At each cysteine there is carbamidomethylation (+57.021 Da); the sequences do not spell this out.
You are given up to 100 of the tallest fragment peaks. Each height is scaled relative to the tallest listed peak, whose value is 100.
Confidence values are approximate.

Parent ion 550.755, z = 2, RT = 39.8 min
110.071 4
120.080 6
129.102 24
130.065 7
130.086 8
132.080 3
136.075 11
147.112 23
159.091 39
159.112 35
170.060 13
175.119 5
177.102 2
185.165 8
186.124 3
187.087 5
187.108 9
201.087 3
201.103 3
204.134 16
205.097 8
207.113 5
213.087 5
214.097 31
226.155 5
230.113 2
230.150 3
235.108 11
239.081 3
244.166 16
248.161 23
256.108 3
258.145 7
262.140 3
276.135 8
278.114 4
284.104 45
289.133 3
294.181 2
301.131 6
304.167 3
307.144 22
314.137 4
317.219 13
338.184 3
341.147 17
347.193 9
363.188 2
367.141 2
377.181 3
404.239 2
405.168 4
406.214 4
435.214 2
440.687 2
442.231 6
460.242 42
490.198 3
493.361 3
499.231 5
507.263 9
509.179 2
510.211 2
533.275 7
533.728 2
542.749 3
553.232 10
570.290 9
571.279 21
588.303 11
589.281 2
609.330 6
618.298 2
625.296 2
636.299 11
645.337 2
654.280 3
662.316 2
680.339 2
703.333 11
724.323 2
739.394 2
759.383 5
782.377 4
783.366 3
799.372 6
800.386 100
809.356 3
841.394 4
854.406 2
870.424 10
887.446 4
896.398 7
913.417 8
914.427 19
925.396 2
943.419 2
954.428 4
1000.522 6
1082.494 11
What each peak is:
147.112 y1 +K
248.161 y2 +T
363.188 y3 +D
460.242 y4 +P
588.303 y5 +Q
703.333 y6 +D
800.386 y7 +P
914.427 y8 +N
301.131 b2 +WN
129.102 y1-H2O
130.086 y1-NH3
230.150 y2-H2O
442.231 y4-H2O
570.290 y5-H2O
571.279 y5-NH3
782.377 y7-H2O
783.366 y7-NH3
896.398 y8-H2O
284.104 b2-NH3
213.087 internal PD
314.137 internal PDT
341.147 internal PDQ
553.232 internal PDQPD
654.280 internal PDQPDT
159.091 imm W
Top hit: WNPDQPDTK - high
Modified residues: none | Calculated monoisotopic mass: 1099.4934 Da | Share of listed intensity explained: 50% | Backbone bonds with an ion: 8 of 8 | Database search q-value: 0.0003 | From protein: Succinate dehydrogenase [ubiquinone] iron-sulfur subunit, mitochondrial (g.18383, A0A1B6GN00)

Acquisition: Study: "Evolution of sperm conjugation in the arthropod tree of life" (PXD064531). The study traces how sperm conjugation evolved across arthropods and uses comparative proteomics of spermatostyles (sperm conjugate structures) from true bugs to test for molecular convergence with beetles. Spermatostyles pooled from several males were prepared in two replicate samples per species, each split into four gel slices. Recorded for this sample: organism: Cuerna striata; material: spermatostyles (pooled from several males); extract: SDS-PAGE gel slice, in-gel tryptic digest; fraction: gel slice 4. The peptides result from digestion with trypsin. Instrument = Orbitrap Fusion Lumos.